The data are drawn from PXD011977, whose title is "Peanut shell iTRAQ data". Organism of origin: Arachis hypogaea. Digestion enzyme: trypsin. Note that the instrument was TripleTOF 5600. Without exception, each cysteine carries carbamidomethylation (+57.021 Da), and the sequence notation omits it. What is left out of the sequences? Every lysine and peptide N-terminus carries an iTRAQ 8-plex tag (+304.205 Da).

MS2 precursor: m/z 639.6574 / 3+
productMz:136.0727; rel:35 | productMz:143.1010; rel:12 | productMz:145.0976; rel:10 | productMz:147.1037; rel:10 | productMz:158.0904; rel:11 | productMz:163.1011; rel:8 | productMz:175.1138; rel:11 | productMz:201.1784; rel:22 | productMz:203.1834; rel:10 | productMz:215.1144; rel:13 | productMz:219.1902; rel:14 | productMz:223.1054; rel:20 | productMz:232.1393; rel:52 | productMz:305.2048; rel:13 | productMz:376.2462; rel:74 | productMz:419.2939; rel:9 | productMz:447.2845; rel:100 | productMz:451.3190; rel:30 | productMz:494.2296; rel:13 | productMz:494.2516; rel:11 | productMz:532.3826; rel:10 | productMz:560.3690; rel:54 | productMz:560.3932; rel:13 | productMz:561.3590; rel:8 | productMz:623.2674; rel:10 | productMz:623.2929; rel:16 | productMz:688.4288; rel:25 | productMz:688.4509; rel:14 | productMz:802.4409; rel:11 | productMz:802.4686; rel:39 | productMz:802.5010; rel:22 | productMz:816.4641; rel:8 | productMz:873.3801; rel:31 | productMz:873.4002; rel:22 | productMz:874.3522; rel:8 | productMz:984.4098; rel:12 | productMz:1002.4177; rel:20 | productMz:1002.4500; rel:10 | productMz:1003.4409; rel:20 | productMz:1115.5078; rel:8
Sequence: AALQNLESYEFDGR - 99%
Mods: only the fixed ones | Molecular formula: C77[13C]7H129N22[15N]O28 | Calculated mass: 1915.9583 Da | Error: -4.1 ppm | Matched intensity: 57% | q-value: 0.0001 | Species: Arachis hypogaea
Annotation:
productMz:136.0727; rel:35; label:none | productMz:143.1010; rel:12; label:none | productMz:145.0976; rel:10; label:none | productMz:147.1037; rel:10; label:none | productMz:158.0904; rel:11; label:y1-NH3 | productMz:163.1011; rel:8; label:none | productMz:175.1138; rel:11; label:none | productMz:201.1784; rel:22; label:none | productMz:203.1834; rel:10; label:none | productMz:215.1144; rel:13; label:y2-NH3 | productMz:219.1902; rel:14; label:none | productMz:223.1054; rel:20; label:none | productMz:232.1393; rel:52; label:y2 | productMz:305.2048; rel:13; label:none | productMz:376.2462; rel:74; label:b1 | productMz:419.2939; rel:9; label:a2 | productMz:447.2845; rel:100; label:b2 | productMz:451.3190; rel:30; label:none | productMz:494.2296; rel:13; label:y4 | productMz:494.2516; rel:11; label:none | productMz:532.3826; rel:10; label:a3 | productMz:560.3690; rel:54; label:b3 | productMz:560.3932; rel:13; label:none | productMz:561.3590; rel:8; label:none | productMz:623.2674; rel:10; label:y5 | productMz:623.2929; rel:16; label:none | productMz:688.4288; rel:25; label:b4 | productMz:688.4509; rel:14; label:none | productMz:802.4409; rel:11; label:none | productMz:802.4686; rel:39; label:b5 | productMz:802.5010; rel:22; label:none | productMz:816.4641; rel:8; label:none | productMz:873.3801; rel:31; label:y7 | productMz:873.4002; rel:22; label:none | productMz:874.3522; rel:8; label:none | productMz:984.4098; rel:12; label:y8-H2O | productMz:1002.4177; rel:20; label:y8 | productMz:1002.4500; rel:10; label:none | productMz:1003.4409; rel:20; label:none | productMz:1115.5078; rel:8; label:y9